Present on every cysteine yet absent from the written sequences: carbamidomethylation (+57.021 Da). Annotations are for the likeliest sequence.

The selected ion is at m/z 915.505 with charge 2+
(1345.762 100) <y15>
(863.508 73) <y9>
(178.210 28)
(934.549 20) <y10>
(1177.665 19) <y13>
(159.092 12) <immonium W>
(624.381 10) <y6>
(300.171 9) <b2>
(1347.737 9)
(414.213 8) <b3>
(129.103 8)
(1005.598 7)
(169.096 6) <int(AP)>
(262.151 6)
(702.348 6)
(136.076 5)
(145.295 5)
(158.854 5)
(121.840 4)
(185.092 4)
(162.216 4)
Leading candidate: WLNAPAATAAPAAPAAPLR
Conf.: strong, 90%
Next best: -
Modified residues: none
Source protein: Hemolin (LOC113508005, A0A7E5X0Q0)
Location: 1844-1862
Organism: Trichoplusia ni
Neutral mass: 1828.995 Da
Order not shown by the fragments: W1-L2, P5-A6, A7-A9, P11-A13, P14-R19

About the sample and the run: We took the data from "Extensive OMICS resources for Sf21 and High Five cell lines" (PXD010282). The study covers Spodoptera frugiperda and Trichoplusia ni. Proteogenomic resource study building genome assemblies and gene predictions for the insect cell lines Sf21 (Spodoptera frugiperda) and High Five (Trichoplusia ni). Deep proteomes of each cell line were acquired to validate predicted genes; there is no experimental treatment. The sample: strain: High Five; material: cells; extract: tryptic peptides, high pH reversed-phase prefractionated; method: MaxQuant Andromeda peak list, HCD FTMS. Proteolysis was carried out with trypsin. Note that fragments of known charge are reported as if singly charged.